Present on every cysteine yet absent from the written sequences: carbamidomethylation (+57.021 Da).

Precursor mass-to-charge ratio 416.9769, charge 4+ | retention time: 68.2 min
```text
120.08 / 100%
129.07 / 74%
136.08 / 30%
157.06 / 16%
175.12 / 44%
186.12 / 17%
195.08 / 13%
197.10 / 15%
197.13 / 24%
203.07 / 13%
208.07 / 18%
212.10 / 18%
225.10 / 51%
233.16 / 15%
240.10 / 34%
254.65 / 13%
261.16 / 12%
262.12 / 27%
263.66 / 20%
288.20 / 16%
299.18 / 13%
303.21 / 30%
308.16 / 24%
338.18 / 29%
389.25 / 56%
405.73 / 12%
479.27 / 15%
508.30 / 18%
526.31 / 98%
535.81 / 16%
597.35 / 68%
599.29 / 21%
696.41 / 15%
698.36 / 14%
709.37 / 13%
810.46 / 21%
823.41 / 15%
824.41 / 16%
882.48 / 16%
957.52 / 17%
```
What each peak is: 175.12: y1; 288.20: y2; 389.25: y3; 526.31: y4; 263.66: y4 2+; 597.35: y5; 299.18: y5 2+; 696.41: y6; 810.46: y7; 405.73: y7 2+; 957.52: y8; 479.27: y8 2+; 535.81: y9 2+; 186.12: y3-H2O 2+; 508.30: y4-H2O; 254.65: y4-H2O 2+; 240.10: b2-H2O; 197.10: internal-SH-CO; 225.10: internal-SH; 233.16: internal-LF-CO; 261.16: internal-LF; 262.12: internal-FN; 338.18: internal-ISH; 120.08: immonium F
ID: EQISHLFNVAHTLR [99%]
Elemental formula: C74H117N23O21 | Explained intensity: 68% | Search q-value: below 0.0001 | From protein: Multifunctional protein CAD (cad, A0A8C4HKD8) | Species: Dicentrarchus labrax

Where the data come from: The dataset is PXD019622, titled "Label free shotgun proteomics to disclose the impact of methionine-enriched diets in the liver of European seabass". Sample origin: Dicentrarchus labrax. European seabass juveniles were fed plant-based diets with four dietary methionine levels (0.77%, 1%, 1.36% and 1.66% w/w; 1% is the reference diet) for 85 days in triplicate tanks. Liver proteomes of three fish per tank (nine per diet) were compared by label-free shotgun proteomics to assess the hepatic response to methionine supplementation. Sample conditions: material: liver; time: 85 days of feeding. Peptides were produced with trypsin as the protease. Source instrument: Q Exactive.